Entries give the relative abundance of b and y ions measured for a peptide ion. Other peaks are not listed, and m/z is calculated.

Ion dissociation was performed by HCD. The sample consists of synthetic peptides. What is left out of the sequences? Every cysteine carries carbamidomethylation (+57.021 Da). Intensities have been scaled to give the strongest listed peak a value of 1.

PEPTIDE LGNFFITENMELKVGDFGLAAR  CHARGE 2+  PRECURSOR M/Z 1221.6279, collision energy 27
285.156|0.23 (b3)
579.293|0.21 (b5)
634.367|1.00 (y6)
692.377|0.18 (b6)
806.416|0.73 (y8)
905.484|0.66 (y9)
932.485|0.16 (y17++)
1006.019|0.21 (y18++)
1033.579|0.39 (y10)
1146.663|0.27 (y11)
1275.706|0.31 (y12)
1406.746|0.19 (y13)
1520.789|0.27 (y14)
1750.879|0.39 (y16)
1863.963|0.19 (y17)

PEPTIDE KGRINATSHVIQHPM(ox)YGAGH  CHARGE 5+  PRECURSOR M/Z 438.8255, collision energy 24
156.077|0.15 (y1)
213.098|0.02 (y2)
284.135|0.01 (y3)
322.514|0.05 (b9+++)
341.157|0.03 (y4)
355.537|0.03 (b10+++)
374.658|1.00 (y7++)
393.232|0.01 (b11+++)
409.198|0.05 (y11+++)
414.738|0.01 (b8++)
443.187|0.05 (y8++)
454.884|0.01 (y12+++)
481.604|0.23 (b13+++)
483.267|0.21 (b9++)
483.895|0.01 (y13+++)
504.220|0.08 (y5)
507.217|0.05 (y9++)
517.577|0.01 (y14+++)
532.802|0.06 (b10++)
563.759|0.22 (y10++)
589.344|0.05 (b11++)
613.293|0.08 (y11++)
636.328|0.04 (b17+++)
651.255|0.02 (y6)
653.373|0.23 (b12++)
748.308|0.04 (y7)

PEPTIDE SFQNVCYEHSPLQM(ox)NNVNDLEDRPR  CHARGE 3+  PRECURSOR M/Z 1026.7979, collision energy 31
175.119|0.07 (y1)
214.640|0.41 (y3++)
235.108|0.36 (b2)
272.172|0.39 (y2)
363.166|0.37 (b3)
393.217|0.76 (y6++)
428.273|0.79 (y3)
477.209|0.55 (b4)
543.300|0.18 (y4)
576.278|0.51 (b5)
614.307|0.11 (y10++)
671.329|0.10 (y11++)
744.847|0.14 (y12++)
785.426|0.40 (y6)
913.944|0.51 (y15++)
957.460|0.73 (y16++)
1025.990|0.81 (y17++)
1090.511|0.33 (y18++)
1165.473|0.16 (b9)
1172.043|0.42 (y19++)
1252.058|1.00 (y20++)
1301.592|0.34 (y21++)
1358.614|0.39 (y22++)
1422.643|0.18 (y23++)

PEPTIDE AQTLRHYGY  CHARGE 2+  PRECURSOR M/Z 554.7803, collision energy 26
182.081|0.09 (y1)
200.103|0.36 (b2)
239.103|0.14 (y2)
301.151|0.08 (b3)
354.201|0.21 (b6++)
402.166|0.27 (y3)
435.733|0.61 (b7++)
455.233|0.27 (y7++)
464.243|0.49 (b8++)
519.262|0.19 (y8++)
539.225|0.09 (y4)
570.336|0.15 (b5)
695.326|0.15 (y5)
707.395|0.70 (b6)
808.410|0.23 (y6)
870.458|0.10 (b7)
909.458|1.00 (y7)

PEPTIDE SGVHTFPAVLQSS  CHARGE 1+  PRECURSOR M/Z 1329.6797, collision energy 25
381.188|0.10 (b4)
434.225|0.05 (y4)
482.236|0.27 (b5)
629.304|0.86 (b6)
701.383|1.00 (y7)
726.357|0.08 (b7)
797.394|0.27 (b8)
848.451|0.36 (y8)
896.462|0.88 (b9)
949.499|0.13 (y9)
1009.547|0.63 (b10)
1086.558|0.24 (y10)
1137.605|0.56 (b11)
1224.637|0.29 (b12)
1242.648|0.04 (y12)

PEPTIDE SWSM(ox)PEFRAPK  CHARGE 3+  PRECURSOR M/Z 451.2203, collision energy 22
147.113|0.01 (y1)
244.166|0.01 (y2)
274.119|0.21 (b2)
309.690|0.02 (y5++)
315.203|0.01 (y3)
361.151|0.01 (b3)
374.211|0.01 (y6++)
422.737|0.12 (y7++)
471.304|0.01 (y4)
496.255|0.05 (y8++)
508.186|0.01 (b4)
539.771|1.00 (y9++)
554.748|0.01 (b9++)
618.372|0.01 (y5)
632.811|0.05 (y10++)
734.281|0.01 (b6)
747.415|0.01 (y6)
844.468|0.09 (y7)

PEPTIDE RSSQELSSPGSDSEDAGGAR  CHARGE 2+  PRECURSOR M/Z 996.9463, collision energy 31
175.119|0.13 (y1)
360.199|0.05 (y4)
431.236|1.00 (y5)
546.263|0.11 (y6)
588.274|0.13 (b5)
701.358|0.04 (b6)
762.338|0.55 (y8)
788.390|0.08 (b7)
875.422|0.13 (b8)
877.365|0.03 (y9)
1118.471|0.16 (y12)
1205.503|0.07 (y13)
1231.555|0.45 (b12)
1292.535|0.05 (y14)
1405.619|0.11 (y15)
1447.630|0.05 (b14)
1562.656|0.46 (b15)
1818.774|0.04 (b19)
1836.784|0.03 (y19)

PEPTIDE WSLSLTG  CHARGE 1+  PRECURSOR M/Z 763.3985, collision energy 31
177.087|0.49 (y2)
274.119|0.64 (b2)
290.171|0.17 (y3)
377.203|0.16 (y4)
387.203|0.46 (b3)
474.235|1.00 (b4)
490.287|0.38 (y5)
587.319|0.82 (b5)
688.366|0.30 (b6)

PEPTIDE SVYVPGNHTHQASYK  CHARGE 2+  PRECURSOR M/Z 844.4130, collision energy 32
187.108|0.21 (b2)
350.171|0.77 (b3)
449.239|0.05 (b4)
468.245|0.04 (y4)
620.297|0.87 (y11++)
669.831|0.06 (y12++)
733.363|0.05 (y6)
751.363|0.04 (y13++)
1142.534|0.05 (y10)
1239.587|1.00 (y11)

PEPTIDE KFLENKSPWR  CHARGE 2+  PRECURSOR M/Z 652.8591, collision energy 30
175.119|0.39 (y1)
276.171|0.23 (b2)
361.198|0.05 (y2)
389.255|0.20 (b3)
394.214|0.06 (y6++)
458.251|0.36 (y3)
458.735|0.07 (y7++)
515.277|0.43 (y8++)
518.297|0.13 (b4)
545.283|0.66 (y4)
588.812|0.71 (y9++)
632.340|0.05 (b5)
673.378|0.29 (y5)
760.435|0.15 (b6)
787.421|0.72 (y6)
847.467|0.07 (b7)
916.464|0.77 (y7)
1029.548|1.00 (y8)
1130.599|0.08 (b9)
1176.616|0.51 (y9)

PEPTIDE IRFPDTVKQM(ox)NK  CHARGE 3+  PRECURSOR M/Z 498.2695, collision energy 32
147.113|0.10 (y1)
261.156|0.07 (y2)
270.192|0.11 (b2)
315.174|0.08 (b5++)
332.676|0.17 (y5++)
365.698|0.09 (b6++)
382.210|0.06 (y6++)
408.191|0.09 (y3)
417.261|0.20 (b3)
432.734|0.14 (y7++)
536.250|0.20 (y4)
538.774|0.03 (y9++)
543.309|0.09 (b9++)
612.308|0.05 (y10++)
616.826|0.02 (b10++)
629.341|1.00 (b5)
664.345|0.42 (y5)
673.848|0.02 (b11++)
730.388|0.66 (b6)
763.413|0.06 (y6)
829.457|0.33 (b7)
957.552|0.13 (b8)
979.488|0.01 (y8)

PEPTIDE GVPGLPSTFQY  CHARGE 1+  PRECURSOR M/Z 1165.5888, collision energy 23
254.150|0.01 (b3)
310.140|0.01 (y2)
311.171|0.01 (b4)
424.255|0.04 (b5)
457.208|0.01 (y3)
521.308|0.01 (b6)
558.256|0.01 (y4)
608.340|0.02 (b7)
645.288|0.01 (y5)
709.388|0.06 (b8)
742.341|0.59 (y6)
855.425|0.02 (y7)
856.456|0.11 (b9)
912.446|0.01 (y8)
984.515|0.12 (b10)
1009.499|1.00 (y9)
1108.567|0.01 (y10)